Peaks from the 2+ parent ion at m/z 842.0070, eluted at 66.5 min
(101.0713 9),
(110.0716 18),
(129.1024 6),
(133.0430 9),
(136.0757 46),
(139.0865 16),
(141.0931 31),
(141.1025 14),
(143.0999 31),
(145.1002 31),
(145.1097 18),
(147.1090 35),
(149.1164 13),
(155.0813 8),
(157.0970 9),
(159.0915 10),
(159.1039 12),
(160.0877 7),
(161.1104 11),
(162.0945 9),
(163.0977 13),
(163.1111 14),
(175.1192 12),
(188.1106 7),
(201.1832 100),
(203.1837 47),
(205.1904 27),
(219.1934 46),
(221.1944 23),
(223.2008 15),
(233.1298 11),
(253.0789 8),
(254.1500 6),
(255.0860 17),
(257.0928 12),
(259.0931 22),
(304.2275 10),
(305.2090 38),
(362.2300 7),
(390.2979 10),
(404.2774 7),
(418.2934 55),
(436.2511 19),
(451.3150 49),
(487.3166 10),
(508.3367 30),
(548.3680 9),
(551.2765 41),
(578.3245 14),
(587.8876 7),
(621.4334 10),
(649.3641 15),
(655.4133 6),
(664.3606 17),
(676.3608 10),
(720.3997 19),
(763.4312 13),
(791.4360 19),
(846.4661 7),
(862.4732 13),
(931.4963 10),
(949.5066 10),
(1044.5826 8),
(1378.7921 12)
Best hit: [iTRAQ8plex]-LC[Carbamidomethyl]AAAASILGK[iTRAQ8plex]
Estimated confidence: secure, 99%
Modified residues: an iTRAQ 8-plex tag on the N-terminus, carbamidomethylation on C2 and an iTRAQ 8-plex tag on K11
Elemental formula: C60[13C]14H131N19[15N]2O20S
Theoretical neutral mass: 1682.0010 Da
Matched intensity: 25%
Neutral mass: 1681.999 Da
Interpreted peaks:
133.0430  imm(C(cam))
305.2090  whole tag
390.2979  a(1)+
418.2934  b(1)+
451.3150  y(1)+
508.3367  y(2)+
578.3245  b(2)+
649.3641  b(3)+
720.3997  b(4)+
791.4360  b(5)+
862.4732  b(6)+
931.4963  b(7)-H2O+
949.5066  b(7)+
1044.5826  b(8)-H2O+

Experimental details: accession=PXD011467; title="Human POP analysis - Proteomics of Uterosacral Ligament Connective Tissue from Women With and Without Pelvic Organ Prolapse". Taxonomy: Homo sapiens. The sample: material: uterosacral ligament connective tissue. Protein digestion was performed with trypsin. Instrument for these spectra: Q Exactive.